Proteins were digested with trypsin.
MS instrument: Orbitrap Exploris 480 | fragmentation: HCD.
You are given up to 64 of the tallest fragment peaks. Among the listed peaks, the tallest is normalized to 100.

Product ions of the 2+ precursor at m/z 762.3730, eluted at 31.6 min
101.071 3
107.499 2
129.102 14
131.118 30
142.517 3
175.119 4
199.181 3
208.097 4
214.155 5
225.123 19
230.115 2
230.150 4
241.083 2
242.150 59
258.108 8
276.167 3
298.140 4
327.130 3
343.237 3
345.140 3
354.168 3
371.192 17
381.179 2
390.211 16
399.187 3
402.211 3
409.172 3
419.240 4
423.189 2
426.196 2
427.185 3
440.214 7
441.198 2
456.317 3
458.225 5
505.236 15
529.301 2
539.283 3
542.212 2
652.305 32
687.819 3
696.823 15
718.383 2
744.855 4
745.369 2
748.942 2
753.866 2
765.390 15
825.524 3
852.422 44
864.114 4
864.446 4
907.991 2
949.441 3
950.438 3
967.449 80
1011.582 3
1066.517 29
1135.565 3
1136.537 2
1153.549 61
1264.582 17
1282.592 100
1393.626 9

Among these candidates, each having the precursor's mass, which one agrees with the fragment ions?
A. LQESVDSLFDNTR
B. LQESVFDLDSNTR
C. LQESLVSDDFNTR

A, that is, LQESVDSLFDNTR. The b and y ions that match come to 14 for A, 10 for B and 10 for C.

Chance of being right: 99%
Interpreted peaks: 1282.592 y_11, 967.449 y_8, 1153.549 y_10, 242.150 b_2, 852.422 y_7, 652.305 y_5, 1066.517 y_9, 225.123 b_2-NH3, 371.192 b_3, 1264.582 y_11-H2O, 390.211 y_3, 505.236 y_4, 696.823 y_12-H2O++, 765.390 y_6, 1393.626 y_12-NH3, 258.108 int. QE, 440.214 b_4-H2O, 214.155 a_2, 458.225 b_4, 175.119 y_1, 950.438 y_8-H2O 13C, 539.283 b_5-H2O, 345.140 int. QES, 327.130 int. QES-H2O, 949.441 y_8-H2O, 354.168 b_3-NH3, 276.167 y_2, 101.071 imm(Q), 441.198 b_4-NH3, 230.115 int. QE-CO